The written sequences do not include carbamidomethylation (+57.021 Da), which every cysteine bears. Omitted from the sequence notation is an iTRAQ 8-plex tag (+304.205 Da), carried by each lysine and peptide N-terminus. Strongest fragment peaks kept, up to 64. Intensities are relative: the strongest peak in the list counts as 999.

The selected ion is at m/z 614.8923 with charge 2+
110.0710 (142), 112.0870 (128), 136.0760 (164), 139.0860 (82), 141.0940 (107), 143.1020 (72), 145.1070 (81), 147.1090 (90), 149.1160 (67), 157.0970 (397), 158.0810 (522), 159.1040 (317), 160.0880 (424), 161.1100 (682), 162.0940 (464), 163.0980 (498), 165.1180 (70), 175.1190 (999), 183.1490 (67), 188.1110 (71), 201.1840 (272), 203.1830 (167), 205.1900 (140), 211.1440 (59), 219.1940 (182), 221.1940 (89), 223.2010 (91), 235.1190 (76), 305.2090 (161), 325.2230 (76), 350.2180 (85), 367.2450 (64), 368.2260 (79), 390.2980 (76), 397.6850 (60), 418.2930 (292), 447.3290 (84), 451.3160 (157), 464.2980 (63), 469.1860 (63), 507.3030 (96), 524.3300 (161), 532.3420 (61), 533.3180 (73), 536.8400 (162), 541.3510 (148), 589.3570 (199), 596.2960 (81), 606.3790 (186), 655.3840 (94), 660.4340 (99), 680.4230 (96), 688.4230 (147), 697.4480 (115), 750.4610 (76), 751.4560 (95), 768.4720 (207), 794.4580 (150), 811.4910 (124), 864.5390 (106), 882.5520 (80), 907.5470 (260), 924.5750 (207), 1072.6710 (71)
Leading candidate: INGVPLRR (95%)
Formula: C47[13C]7H97N18[15N]O13
Calculated monoisotopic mass: 1227.7718 Da
Bonds covered: 5 of 7
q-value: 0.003
Protein's organism: Phaeodactylum tricornutum
Matched peaks:
y1: 175.1190
y4: 541.3510
y6: 697.4480
y7: 811.4910
b1: 418.2930
b2: 532.3420
b3: 589.3570
b4: 688.4230
y4-NH3: 524.3300
y6-NH3: 680.4230
y7-NH3: 794.4580
a1: 390.2980
a4: 660.4340
precursor-NH3++: 606.3790
int PLR: 367.2450
imm. R-NH3: 112.0870
tag ion: 305.2090

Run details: Source organism: Phaeodactylum tricornutum. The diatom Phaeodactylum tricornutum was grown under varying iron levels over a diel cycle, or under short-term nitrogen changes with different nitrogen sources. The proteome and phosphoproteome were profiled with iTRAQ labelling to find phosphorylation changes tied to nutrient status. Experimental condition: material: cells. Proteolysis: trypsin. The spectra were recorded on LTQ Orbitrap Velos.